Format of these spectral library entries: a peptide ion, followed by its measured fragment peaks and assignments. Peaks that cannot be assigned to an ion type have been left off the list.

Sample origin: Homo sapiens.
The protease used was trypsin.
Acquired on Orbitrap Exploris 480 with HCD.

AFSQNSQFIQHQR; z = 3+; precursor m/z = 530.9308
120.0808 100 imm. F
129.1140 4 imm. R
175.1190 22 y1
191.1178 49 a2
202.0824 8 int. NS
216.0975 22 int. SQ
219.1129 15 b2
266.1242 5 int. QH
303.1755 11 y2
330.1409 5 int. SQN
379.2062 4 int. IQH
440.2367 16 y3
522.2766 5 y8++
551.2676 4 y4-NH3
568.2929 27 y4
579.2903 7 y9++
634.3152 5 y10-H2O++
634.8130 6 y10-NH3++
678.3275 4 y11-NH3++
681.3853 15 y5
686.8365 8 y11++
828.4478 22 y6
956.5108 10 y7
1043.5443 9 y8
1157.5726 12 y9
Confidence: confident

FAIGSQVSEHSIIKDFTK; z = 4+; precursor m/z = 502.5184
120.0808 100 imm. F
129.1022 14 y1-H2O
130.0861 5 y1-NH3
143.1179 2 int. IG-CO
145.0611 4 int. GS
147.1130 7 y1
157.1334 18 int. AI-CO
159.1127 5 int. VS-CO
171.1129 4 int. IG
185.1292 4 int. AI
187.1084 4 int. VS
191.1179 35 a2
216.0988 5 int. SQ
219.1128 21 b2
225.0978 2 int. HS
248.1607 6 y2
255.1107 4 int. GSQ-H2O
273.1196 5 int. GSQ
354.1401 3 int. SEH
395.2274 8 y3
492.2476 2 y4-H2O
510.2548 6 y4
535.8030 3 y9-H2O++
544.8077 9 y9++
600.3206 3 y10-H2O++
609.3266 2 y10++
638.3483 7 y5
643.8431 3 y11-H2O++
652.8451 15 y11++
693.3740 3 y12-H2O++
702.3799 9 y12++
702.8818 10 y12++ isotope
751.4353 7 y6
757.8981 8 y13-NH3++
766.4050 2 y13++
809.9213 4 y14++
829.4277 3 y15-H2O++
829.9252 7 y15-NH3++
838.4351 17 y15++
864.5180 4 y7
951.5500 10 y8
1038.5139 2 b10-H2O
1088.6019 5 y9
1217.6439 2 y10
1304.6888 4 y11
Confidence: confident